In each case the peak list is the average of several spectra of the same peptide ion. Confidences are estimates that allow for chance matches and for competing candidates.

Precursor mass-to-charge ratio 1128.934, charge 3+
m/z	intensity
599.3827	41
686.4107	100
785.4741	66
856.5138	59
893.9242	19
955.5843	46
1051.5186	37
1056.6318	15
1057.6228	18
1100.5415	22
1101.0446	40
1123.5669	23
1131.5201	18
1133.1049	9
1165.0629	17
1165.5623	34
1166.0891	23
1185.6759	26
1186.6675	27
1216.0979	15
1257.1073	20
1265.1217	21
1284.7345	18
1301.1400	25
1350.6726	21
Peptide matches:
#1 LKPPFPAN(+0.98)AGLYGC(+57.02)PTTVTNVETVAVSPTILR	medium, 70%
#2 LKPPFPANAGLYGC(+57.02)PTTVTN(+0.98)VETVAVSPTILR	very low, 15%
Labelled peaks, assuming the first: 599.3827 is y5, 686.4107 is y6, 785.4741 is y7, 856.5138 is y8, 893.9242 is b17(2+), 955.5843 is y9, 1056.6318 is y10, 1057.6228 is y10+i, 1100.5415 is b21(2+), 1101.0446 is b21(2+)+i, 1165.0629 is b22(2+), 1165.5623 is b22(2+)+i, 1185.6759 is y11, 1186.6675 is y11+i, 1216.0979 is y23-17(2+), 1265.1217 is b24(2+), 1284.7345 is y12

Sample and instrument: The specimen is from Zea mays. MS/MS fragmentation: CID.